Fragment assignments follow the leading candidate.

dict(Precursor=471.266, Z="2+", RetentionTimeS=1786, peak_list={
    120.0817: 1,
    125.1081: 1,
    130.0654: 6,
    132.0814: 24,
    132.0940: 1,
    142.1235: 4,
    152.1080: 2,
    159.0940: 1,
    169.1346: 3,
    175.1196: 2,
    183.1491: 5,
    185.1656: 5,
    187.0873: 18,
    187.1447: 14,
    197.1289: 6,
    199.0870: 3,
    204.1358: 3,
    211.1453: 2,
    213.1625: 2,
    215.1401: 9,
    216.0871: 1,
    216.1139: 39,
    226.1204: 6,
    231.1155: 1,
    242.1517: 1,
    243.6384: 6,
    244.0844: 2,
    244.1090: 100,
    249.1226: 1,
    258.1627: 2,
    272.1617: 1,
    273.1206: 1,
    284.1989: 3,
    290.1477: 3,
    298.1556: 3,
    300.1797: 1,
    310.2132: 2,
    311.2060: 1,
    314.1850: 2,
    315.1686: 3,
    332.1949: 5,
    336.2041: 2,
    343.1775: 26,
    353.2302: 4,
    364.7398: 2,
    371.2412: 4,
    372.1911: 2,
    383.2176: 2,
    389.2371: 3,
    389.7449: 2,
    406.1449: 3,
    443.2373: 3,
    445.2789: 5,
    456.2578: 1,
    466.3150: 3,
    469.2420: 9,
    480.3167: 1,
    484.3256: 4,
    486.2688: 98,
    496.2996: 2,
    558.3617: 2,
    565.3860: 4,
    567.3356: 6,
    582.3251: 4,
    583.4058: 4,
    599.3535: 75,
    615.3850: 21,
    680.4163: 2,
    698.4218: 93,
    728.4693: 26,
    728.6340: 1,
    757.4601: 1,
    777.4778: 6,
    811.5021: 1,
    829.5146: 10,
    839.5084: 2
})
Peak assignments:
Imm-W 159.09
internal PV-CO 169.13
internal LP-CO 183.15
internal VL-CO 185.17
internal PV 197.13
internal LP 211.15
internal VL 213.16
a2 216.11
y4²⁺ 243.64
b2 244.11
y2-NH3 273.12
y2 290.15
y5²⁺ 300.18
internal VLP 310.21
b3 343.18
internal PVR 353.23
y3-NH3 372.19
b4 456.26
internal LPVR 466.32
y4-NH3 469.24
y4 486.27
y5-NH3 582.33
y5 599.35
y6-H2O 680.42
y6 698.42
Plausible peptides:
1. GWVLPVRD - highly likely, 95%
Formula: C44H68N12O11
Calculated mass: 940.5131 Da
Cleavages seen: 4 of 7
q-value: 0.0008
Neutral mass: 940.517 Da
Stretches of unproven order: G1-W2, P5-V6, R7-D8

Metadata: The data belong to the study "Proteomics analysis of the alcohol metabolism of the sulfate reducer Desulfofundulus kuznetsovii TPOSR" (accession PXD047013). Organism(s): Desulfofundulus sp. TPOSR. Sample details: strain: TPOSR (DSM 110707); genome: GCF_011393055.1; material: cells; treatment: lactate (20 mM) as electron donor; time: mid-exponential phase. Enzyme: trypsin. Acquisition details: instrument Orbitrap Exploris 480, fragmentation HCD.